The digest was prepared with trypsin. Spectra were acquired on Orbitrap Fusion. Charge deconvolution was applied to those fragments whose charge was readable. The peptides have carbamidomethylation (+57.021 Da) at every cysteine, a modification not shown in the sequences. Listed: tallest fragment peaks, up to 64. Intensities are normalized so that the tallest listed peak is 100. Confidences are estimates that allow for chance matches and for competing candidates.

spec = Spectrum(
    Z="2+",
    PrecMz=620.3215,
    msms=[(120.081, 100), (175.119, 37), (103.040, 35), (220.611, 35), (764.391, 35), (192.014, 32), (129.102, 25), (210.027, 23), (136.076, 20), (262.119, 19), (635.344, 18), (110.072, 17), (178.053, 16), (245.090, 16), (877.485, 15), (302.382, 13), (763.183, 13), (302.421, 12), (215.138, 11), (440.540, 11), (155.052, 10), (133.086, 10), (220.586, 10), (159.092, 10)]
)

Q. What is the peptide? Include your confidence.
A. FNTLEALFER 99%

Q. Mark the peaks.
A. [(120.081, "Imm-F"), (175.119, "y1"), (215.138, "internal TL"), (245.090, "b2-NH3"), (262.119, "b2"), (635.344, "y5"), (764.391, "y6"), (877.485, "y7")]